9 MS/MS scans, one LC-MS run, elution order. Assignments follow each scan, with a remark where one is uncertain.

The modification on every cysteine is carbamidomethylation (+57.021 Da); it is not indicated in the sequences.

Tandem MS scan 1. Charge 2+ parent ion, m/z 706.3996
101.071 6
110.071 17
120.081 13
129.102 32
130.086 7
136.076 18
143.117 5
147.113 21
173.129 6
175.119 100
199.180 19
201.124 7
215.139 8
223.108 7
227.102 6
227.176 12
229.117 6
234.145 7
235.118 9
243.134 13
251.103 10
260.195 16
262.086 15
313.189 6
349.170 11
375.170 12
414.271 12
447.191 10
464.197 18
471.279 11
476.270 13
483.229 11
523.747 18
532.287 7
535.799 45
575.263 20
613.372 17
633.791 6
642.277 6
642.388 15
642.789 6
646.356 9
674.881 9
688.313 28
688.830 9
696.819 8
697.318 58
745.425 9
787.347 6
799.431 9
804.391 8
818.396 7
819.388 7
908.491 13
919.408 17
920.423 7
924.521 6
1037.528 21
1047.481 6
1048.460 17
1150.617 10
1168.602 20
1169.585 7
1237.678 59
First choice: ILDETARPIIDR, 0.80 or something else, 0.20
Ions assigned: 175.119 y1 | 1237.678 b11 | 535.799 y9^2+ | 1168.602 y10-17 | 199.180 a2 | 613.372 y5 | 227.176 b2 | 471.279 y8^2+ | 799.431 b7 | 924.521 y8-17

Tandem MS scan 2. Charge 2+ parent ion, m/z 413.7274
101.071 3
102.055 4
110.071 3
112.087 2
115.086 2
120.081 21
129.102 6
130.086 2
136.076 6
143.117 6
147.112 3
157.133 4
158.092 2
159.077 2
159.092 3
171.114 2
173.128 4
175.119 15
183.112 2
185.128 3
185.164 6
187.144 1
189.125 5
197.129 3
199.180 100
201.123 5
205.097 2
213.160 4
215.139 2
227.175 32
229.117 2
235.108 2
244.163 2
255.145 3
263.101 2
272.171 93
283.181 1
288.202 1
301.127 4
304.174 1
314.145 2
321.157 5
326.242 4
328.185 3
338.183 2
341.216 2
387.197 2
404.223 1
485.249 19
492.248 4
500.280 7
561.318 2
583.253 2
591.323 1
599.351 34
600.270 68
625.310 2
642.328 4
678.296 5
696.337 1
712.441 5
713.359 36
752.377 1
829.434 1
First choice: not identified

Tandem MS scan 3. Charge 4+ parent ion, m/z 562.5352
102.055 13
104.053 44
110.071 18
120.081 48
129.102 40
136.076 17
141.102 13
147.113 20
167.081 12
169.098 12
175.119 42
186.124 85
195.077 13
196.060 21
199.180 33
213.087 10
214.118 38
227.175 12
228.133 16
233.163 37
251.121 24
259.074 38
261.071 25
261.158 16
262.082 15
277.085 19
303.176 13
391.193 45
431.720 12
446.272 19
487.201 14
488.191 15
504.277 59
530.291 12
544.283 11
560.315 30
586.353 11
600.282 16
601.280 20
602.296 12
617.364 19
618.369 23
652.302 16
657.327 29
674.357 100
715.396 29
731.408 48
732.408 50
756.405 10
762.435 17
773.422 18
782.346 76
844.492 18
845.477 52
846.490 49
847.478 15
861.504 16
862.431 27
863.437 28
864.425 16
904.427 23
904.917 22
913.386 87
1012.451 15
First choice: NVILNGTNDKIEFHYADGAR, 0.65 or something else, 0.35
Ions assigned: 186.124 a2 | 120.081 F immonium | 175.119 y1 | 214.118 b2 | 904.427 y16^2+ | 110.071 H immonium | 136.076 Y immonium | 652.302 y6 | 102.055 E immonium | 303.176 y3
Likely also present: YREFADMVNNSALR, 3+, precursor 562.60. Ions: 446.272 y4 | 560.315 y5 | 674.357 y6 | 773.422 y7 | 782.346 b6 | 913.386 b7 | 1012.451 b8

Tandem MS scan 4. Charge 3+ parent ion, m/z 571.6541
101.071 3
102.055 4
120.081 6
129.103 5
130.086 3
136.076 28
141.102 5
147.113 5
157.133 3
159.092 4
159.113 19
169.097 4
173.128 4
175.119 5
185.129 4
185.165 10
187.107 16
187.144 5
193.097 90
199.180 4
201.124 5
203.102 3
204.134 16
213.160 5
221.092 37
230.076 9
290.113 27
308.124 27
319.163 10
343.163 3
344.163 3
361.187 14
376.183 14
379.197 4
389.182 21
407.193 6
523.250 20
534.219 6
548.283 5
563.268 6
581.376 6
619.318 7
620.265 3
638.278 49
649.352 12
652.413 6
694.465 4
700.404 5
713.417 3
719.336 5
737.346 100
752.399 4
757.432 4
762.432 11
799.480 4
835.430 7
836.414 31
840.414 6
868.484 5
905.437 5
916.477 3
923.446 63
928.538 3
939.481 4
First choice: RPLTLITNNAAIMER, 0.50 or something else, 0.50
Ions assigned: 619.318 y5 | 581.376 b5 | 548.283 y4 | 175.119 y1 | 102.055 E immonium | 694.465 b6

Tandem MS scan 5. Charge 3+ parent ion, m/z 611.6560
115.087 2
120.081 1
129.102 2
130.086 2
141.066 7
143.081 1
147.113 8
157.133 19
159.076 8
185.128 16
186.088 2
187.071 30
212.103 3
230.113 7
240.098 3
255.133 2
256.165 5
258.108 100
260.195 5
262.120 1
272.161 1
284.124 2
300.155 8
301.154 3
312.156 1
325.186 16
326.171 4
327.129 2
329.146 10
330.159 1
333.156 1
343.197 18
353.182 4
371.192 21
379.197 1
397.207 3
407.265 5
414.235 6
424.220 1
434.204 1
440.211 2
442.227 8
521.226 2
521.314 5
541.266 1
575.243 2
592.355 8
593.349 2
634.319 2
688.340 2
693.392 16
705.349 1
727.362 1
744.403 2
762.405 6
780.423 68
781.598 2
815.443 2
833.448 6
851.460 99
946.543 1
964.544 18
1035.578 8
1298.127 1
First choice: no confident match
A peptide near this m/z would explain some peaks: ADALASTANFLK, 2+, precursor 611.33. Ions: 147.113 y1 | 187.071 b2 | 258.108 b3 | 260.195 y2 | 371.192 b4 | 407.265 y3 | 442.227 b5 | 693.392 y6 | 780.423 y7 | 851.460 y8 | 964.544 y9 | 1035.578 y10

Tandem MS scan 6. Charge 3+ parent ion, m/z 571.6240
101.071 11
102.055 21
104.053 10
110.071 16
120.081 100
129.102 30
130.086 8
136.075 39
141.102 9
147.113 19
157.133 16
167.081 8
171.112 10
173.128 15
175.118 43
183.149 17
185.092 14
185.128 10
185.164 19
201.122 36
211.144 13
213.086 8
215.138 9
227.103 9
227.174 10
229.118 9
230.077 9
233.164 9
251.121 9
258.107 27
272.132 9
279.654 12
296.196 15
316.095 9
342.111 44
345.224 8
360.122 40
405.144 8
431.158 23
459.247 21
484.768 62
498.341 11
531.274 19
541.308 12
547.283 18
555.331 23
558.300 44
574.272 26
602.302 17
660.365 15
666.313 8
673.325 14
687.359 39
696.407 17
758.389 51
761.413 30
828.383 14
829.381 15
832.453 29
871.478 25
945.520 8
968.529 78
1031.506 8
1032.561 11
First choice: IGLQDDADVLDPAQSR, 0.65 or something else, 0.35
Ions assigned: 558.300 y5 | 175.118 y1 | 829.381 b8 isotope | 828.383 b8 | 673.325 y6 | 279.654 y5^2+ | 101.071 Q immonium | 171.112 b2

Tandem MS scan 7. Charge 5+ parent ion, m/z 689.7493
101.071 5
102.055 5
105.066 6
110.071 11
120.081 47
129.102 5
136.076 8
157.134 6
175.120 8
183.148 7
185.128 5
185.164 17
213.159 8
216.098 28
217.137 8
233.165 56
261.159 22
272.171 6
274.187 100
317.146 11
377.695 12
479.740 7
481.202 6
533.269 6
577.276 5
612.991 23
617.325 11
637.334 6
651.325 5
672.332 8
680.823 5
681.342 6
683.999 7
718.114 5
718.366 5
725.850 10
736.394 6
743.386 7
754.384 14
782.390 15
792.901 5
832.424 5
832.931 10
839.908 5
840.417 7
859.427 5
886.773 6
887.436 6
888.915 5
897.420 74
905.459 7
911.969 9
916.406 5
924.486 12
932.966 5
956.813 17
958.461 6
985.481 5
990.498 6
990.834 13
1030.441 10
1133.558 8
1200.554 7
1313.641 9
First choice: FLSQTPLATASHLTCVGATKEETHQVVDTFR, 0.85 or something else, 0.15
Calculated mass: 3443.7144 Da
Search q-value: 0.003
Ions assigned: 233.165 a2 | 120.081 F immonium | 261.159 b2 | 956.813 y26^3+ | 990.834 y27^3+ isotope | 317.146 SQT internal | 110.071 H immonium | 175.120 y1 | 637.334 y5 | 736.394 y6 | 886.773 y24^3+ | 990.498 y27^3+ | 680.823 y11^2+ | 859.427 y15^2+ | 101.071 Q immonium | 102.055 E immonium

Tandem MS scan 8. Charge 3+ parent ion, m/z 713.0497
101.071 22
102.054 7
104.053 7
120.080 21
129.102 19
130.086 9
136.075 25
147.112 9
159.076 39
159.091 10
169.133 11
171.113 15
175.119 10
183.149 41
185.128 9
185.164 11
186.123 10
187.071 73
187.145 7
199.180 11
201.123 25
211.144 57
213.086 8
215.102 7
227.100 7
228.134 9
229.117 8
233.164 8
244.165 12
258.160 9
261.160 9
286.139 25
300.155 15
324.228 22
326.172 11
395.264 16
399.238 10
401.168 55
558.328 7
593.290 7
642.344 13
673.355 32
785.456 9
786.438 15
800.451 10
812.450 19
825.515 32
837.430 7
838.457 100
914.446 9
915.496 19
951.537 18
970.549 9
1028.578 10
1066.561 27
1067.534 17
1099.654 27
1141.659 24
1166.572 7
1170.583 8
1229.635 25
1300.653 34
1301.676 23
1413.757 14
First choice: DAVDIPLIAYDIPVCVHVK, 0.99
Calculated mass: 2136.1289 Da
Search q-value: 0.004
Ions assigned: 838.457 y7 | 187.071 b2 | 211.144 IP internal | 401.168 b4 | 183.149 IP-28 internal | 159.076 a2 | 1300.653 y11 | 673.355 PLIAYD internal | 1066.561 y9 | 136.075 Y immonium | 286.139 b3 | 1229.635 y10 | 201.123 DI-28 internal | 324.228 IPL internal | 129.102 y1-18 | 812.450 y14^2+ | 951.537 y8 | 395.264 PLIA internal | 171.113 AV internal | 1413.757 y12 | 642.344 y5 | 326.172 DIP internal | 130.086 y1-17 | 185.128 IA internal | 147.112 y1 | 229.117 DI internal | 215.102 VD internal | 593.290 b6-18 | 558.328 PLIAY internal

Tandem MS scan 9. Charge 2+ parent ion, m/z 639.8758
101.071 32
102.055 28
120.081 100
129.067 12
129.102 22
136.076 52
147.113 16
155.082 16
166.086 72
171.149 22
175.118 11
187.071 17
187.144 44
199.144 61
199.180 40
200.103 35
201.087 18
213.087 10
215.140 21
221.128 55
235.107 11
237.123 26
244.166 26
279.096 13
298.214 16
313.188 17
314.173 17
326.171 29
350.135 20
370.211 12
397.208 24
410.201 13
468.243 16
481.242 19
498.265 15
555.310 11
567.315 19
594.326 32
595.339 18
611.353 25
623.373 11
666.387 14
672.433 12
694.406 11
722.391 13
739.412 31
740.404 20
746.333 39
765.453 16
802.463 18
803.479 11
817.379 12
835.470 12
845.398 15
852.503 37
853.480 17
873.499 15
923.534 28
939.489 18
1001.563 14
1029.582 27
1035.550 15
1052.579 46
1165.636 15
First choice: no confident match

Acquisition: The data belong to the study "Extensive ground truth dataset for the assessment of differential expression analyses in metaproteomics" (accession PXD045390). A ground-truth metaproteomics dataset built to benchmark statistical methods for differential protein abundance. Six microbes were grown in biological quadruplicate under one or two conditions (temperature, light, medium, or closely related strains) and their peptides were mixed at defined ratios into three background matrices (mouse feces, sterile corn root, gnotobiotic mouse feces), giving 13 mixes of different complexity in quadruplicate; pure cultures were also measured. Proteolysis: trypsin. Fragmentation by HCD; spectra measured on Orbitrap Exploris 480.